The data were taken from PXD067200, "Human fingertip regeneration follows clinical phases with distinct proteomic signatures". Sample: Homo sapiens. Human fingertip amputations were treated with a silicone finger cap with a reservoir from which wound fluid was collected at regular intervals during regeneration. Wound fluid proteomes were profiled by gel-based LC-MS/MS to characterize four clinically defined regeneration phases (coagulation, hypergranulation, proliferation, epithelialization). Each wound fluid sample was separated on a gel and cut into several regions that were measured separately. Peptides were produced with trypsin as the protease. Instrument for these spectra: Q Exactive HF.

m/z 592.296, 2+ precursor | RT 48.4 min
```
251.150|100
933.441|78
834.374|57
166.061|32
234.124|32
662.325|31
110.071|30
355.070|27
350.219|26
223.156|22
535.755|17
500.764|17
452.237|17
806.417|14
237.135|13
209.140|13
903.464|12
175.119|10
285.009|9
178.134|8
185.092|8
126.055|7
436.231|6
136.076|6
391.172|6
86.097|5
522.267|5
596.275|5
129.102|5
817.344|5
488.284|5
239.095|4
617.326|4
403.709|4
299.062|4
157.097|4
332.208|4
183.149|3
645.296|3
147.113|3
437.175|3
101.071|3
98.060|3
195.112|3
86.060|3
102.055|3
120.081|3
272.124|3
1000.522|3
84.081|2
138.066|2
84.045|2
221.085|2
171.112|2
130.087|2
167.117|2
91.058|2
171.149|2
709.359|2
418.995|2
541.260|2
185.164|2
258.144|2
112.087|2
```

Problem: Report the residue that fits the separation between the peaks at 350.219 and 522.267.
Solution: gap=172.048; residue=aspartate (D) with carbamidomethylation; residue mass=172.048

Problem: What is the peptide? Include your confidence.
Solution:
1. LHVD[+57.0215]PENFR (confidence 0.90)

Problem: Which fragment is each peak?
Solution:
- immonium E-H2O, 84.045
- immonium L/I, 86.097
- immonium E, 102.055
- immonium H, 110.071
- immonium R-NH3, 112.087
- immonium F, 120.081
- y1+, 175.119
- int HV-CO, 209.140
- a2+, 223.156
- int HV, 237.135
- b2+, 251.150
- int VD[+57.0215], 272.124
- b3-H2O+, 332.208
- b3+, 350.219
- y3+, 436.231
- b4+, 522.267
- y8++, 535.755
- y5-NH3+, 645.296
- y5+, 662.325
- y6-NH3+, 817.344
- y6+, 834.374
- y7+, 933.441